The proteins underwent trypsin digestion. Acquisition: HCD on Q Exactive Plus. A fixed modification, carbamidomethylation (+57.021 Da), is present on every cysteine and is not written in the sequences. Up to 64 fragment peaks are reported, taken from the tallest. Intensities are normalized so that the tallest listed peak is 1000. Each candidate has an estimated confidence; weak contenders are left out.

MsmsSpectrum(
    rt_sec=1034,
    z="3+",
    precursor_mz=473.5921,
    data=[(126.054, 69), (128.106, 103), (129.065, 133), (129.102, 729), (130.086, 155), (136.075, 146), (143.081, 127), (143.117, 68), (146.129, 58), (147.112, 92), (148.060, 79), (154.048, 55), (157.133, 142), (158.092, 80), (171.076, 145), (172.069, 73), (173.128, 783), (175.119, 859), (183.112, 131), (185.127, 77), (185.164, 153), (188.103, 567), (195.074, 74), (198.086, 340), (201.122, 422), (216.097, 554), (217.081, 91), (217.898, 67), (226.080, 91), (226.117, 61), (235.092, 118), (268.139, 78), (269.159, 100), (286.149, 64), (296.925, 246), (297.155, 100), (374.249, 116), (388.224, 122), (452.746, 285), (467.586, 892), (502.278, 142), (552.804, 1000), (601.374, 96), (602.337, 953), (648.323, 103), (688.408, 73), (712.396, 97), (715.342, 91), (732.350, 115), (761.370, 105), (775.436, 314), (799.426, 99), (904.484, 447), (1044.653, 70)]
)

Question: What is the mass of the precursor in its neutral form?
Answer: Using (m/z − 1.00728) × 3, the mass is 1417.754 Da.

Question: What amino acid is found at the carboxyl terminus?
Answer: The residue is arginine (R).

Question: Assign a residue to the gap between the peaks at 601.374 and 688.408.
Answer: The match is serine (S): gap 87.034, residue mass 87.032.

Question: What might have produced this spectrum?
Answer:
1) NTVTVESSQVAKR, 99%

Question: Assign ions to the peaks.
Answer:
ion	m/z
y1	175.119
y3	374.249
y5	601.374
y6	688.408
y7	775.436
y7++	388.224
y8	904.484
y8++	452.746
y9++	502.278
y10++	552.804
y11++	602.337
b2	216.097
y1-NH3	158.092
b2-H2O	198.086
b3-H2O	297.155
a2	188.103
parent-H2O+++	467.586
TV-CO internal	173.128
TV-H2O internal	183.112
TV internal	201.122
ES internal	217.081

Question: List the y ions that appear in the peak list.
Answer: y1, y3, y5, y6, y7, y8, y9, y10 and y11.

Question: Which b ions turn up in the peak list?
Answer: b2.

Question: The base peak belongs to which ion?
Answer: It is y10++ at m/z 552.804: the last 10 residues (TVESSQVAKR), charge 2+.